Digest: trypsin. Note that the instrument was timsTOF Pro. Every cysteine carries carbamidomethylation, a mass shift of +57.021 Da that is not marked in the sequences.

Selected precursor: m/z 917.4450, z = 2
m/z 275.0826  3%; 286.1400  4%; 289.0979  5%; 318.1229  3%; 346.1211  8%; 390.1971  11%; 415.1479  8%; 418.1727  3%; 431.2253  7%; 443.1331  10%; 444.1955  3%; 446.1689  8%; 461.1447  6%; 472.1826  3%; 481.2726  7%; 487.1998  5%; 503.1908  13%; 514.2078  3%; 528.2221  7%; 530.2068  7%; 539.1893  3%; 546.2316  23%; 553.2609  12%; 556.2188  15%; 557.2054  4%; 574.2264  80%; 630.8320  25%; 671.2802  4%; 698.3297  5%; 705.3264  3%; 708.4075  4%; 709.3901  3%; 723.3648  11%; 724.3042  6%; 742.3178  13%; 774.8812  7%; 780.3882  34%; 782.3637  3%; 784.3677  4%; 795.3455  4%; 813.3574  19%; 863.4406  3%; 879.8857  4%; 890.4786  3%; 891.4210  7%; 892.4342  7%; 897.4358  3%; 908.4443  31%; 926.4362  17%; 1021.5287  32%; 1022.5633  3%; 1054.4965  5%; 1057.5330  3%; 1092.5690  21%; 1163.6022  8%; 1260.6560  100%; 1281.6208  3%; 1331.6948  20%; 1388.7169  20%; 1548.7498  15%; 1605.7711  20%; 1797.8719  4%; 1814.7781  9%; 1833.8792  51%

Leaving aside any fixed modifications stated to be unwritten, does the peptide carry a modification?
No.

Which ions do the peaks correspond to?
390.1971 (y4), 553.2609 (y5), 723.3648 (y7), 780.3882 (y8), 908.4443 (y9), 1021.5287 (y10), 1092.5690 (y11), 1163.6022 (y12), 1260.6560 (y13), 630.8320 (y13^2), 1331.6948 (y14), 1388.7169 (y15), 1548.7498 (y16), 774.8812 (y16^2), 1605.7711 (y17), 286.1400 (b3), 446.1689 (b4), 503.1908 (b5), 574.2264 (b6), 671.2802 (b7), 742.3178 (b8), 813.3574 (b9), 926.4362 (b10), 1054.4965 (b11), 1281.6208 (b14), 891.4210 (y9-NH3), 556.2188 (b6-H2O), 724.3042 (b8-H2O), 795.3455 (b9-H2O), 418.1727 (a4), 546.2316 (a6), 1833.8792 (prec), 275.0826 (GCG internal), 289.0979 (CGA internal), 481.2726 (PAALQ internal)

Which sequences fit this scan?
- DLGCGAPAALQGGLYGEGK	confident, 99%

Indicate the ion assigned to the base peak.
m/z 1260.6560 is due to y13, that is, the last 13 residues (PAALQGGLYGEGK), charge 1+.

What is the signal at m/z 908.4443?
m/z 908.4443: y9, the last 9 residues (QGGLYGEGK), charge 1+.